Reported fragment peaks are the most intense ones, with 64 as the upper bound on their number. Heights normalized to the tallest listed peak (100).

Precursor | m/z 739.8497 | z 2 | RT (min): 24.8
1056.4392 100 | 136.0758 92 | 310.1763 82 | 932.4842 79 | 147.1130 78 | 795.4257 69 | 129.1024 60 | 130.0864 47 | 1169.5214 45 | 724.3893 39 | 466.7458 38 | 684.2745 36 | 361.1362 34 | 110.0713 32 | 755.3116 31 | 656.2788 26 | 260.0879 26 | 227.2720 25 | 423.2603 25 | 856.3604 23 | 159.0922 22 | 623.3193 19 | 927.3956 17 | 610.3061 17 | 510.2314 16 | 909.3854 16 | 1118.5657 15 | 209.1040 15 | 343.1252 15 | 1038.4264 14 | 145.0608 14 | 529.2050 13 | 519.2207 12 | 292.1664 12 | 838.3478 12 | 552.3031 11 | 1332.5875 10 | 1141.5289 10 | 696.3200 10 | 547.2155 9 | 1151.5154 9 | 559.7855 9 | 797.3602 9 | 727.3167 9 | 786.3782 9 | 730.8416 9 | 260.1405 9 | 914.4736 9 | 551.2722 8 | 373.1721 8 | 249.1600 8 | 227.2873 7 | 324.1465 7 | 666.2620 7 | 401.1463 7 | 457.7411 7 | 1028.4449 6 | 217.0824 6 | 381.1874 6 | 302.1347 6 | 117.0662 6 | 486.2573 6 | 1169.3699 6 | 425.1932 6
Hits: {"SGDTWHATAELYK": "99%"}
Mods: none
Molecular formula: C66H95N17O22
Monoisotopic mass: 1477.6838 Da
Observed mass: 1477.685 Da
Order not shown by the fragments: S1-G2
Annotation:
mz,ion
147.1130,y1 +K
310.1763,y2 +Y
423.2603,y3 +L
552.3031,y4 +E
724.3893,y6 +TA
795.4257,y7 +A
932.4842,y8 +H
466.7458,y8++
1118.5657,y9 +W
559.7855,y9++
610.3061,y10++ +T
145.0608,b2 +SG
260.0879,b3 +D
361.1362,b4 +T
547.2155,b5 +W
684.2745,b6 +H
755.3116,b7 +A
856.3604,b8 +T
927.3956,b9 +A
1056.4392,b10 +E
1169.5214,b11 +L
1332.5875,b12 +Y
129.1024,y1-H2O
130.0864,y1-NH3
292.1664,y2-H2O
914.4736,y8-H2O
457.7411,y8-H2O++
551.2722,y9-NH3++
343.1252,b4-H2O
529.2050,b5-H2O
666.2620,b6-H2O
838.3478,b8-H2O
909.3854,b9-H2O
1038.4264,b10-H2O
1151.5154,b11-H2O
117.0662,a2
519.2207,a5
656.2788,a6
727.3167,a7
1028.4449,a10
1141.5289,a11
730.8416,prec-H2O++
209.1040,internal HA
217.0824,internal DT
302.1347,internal TAE
324.1465,internal WH
373.1721,internal ATAE
381.1874,internal HATA
425.1932,internal TWH
110.0713,imm(H)
136.0758,imm(Y)
159.0922,imm(W)

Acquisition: The proteins underwent trypsin digestion. For these spectra the fragmentation method was HCD.